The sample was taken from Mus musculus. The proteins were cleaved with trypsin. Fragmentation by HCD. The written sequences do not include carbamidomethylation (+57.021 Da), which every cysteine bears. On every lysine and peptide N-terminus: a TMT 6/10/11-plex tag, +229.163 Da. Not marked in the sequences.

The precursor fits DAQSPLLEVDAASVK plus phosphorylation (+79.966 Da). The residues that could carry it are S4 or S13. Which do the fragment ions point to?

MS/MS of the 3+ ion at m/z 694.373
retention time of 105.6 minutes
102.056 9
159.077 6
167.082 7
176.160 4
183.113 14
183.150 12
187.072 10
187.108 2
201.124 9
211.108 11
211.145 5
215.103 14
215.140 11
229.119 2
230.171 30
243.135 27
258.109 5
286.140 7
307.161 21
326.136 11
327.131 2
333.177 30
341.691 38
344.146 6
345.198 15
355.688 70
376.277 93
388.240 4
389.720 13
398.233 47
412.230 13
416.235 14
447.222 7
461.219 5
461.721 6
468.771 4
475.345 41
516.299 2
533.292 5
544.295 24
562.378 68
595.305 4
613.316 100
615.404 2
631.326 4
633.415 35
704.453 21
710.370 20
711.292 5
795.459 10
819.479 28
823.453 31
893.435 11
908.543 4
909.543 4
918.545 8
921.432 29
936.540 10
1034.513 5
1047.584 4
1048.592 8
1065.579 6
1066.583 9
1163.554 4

Agreement with y3 at 562.378, y4 at 633.415 and b6 at 921.432 is found for S4 but not for S13. Position of the modification: S4. Written out: DAQS(ph)PLLEVDAASVK.

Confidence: almost certain
Fragment assignments: 613.316 b4-H3PO4, 376.277 y1, 562.378 y3, 475.345 y2, 633.415 y4, 823.453 b6-H3PO4, 230.171 cleaved tag, 921.432 b6, 819.479 y6, 243.135 int. LE, 544.295 b3, 704.453 y5, 710.370 b5-H3PO4, 345.198 b1, 416.235 b2, 215.103 int. VD, 183.150 int. PL-CO, 893.435 a6, 326.136 int. EVD-H2O, 211.108 int. EV-H2O, 215.140 int. LE-CO, 187.072 int. DA, 936.540 b7-H3PO4, 102.056 imm E, 201.124 int. EV-CO, 918.545 y7, 286.140 int. VDA, 344.146 int. EVD, 159.077 int. AS, 1065.579 b8-H3PO4, 211.145 int. PL, 1034.513 b7, 711.292 b4, 258.109 int. DAA, 1047.584 y8, 1163.554 b8, 388.240 a2, 229.119 int. EV, 516.299 a3, 615.404 y4-H2O, 187.108 int. SV